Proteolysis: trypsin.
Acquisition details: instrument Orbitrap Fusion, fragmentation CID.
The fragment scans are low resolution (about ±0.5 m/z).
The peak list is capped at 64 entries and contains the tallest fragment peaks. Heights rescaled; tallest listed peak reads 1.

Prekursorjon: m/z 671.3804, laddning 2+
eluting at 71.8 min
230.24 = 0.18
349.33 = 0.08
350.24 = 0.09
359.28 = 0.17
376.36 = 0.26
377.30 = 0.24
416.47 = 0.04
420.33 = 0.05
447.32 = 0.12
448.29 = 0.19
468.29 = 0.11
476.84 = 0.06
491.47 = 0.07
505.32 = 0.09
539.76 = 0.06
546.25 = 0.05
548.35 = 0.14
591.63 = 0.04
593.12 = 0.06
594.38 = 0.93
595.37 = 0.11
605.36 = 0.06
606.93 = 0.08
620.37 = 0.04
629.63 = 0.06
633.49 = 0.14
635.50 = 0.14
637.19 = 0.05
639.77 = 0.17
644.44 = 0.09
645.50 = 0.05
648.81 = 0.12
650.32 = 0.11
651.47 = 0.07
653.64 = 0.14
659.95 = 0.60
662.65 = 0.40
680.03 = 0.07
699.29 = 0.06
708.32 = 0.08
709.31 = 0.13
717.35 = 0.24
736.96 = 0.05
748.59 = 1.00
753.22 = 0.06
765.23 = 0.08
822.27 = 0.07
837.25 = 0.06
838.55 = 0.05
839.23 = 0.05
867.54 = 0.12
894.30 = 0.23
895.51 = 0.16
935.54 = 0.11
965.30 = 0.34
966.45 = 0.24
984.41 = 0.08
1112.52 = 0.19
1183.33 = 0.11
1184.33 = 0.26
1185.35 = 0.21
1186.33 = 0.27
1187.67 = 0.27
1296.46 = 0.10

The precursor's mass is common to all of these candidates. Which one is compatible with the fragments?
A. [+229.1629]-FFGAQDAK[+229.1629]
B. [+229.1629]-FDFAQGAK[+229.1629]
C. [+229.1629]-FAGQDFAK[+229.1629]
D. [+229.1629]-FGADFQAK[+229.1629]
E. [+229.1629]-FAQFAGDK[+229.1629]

Option C: [+229.1629]-FAGQDFAK[+229.1629]. The counts of b and y ions that match are 6 for A, 8 for B, 12 for C, 9 for D and 9 for E.

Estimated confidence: very strong
Matched peaks: 376.36 -> y1 | 447.32 -> y2 | 594.38 -> y3 | 709.31 -> y4 | 894.30 -> y6 | 965.30 -> y7 | 448.29 -> b2 | 505.32 -> b3 | 633.49 -> b4 | 748.59 -> b5 | 359.28 -> y1-NH3 | 349.33 -> a1 | 420.33 -> a2 | 605.36 -> a4 | 662.65 -> precursor-H2O²⁺ | 595.37 -> y3 M+1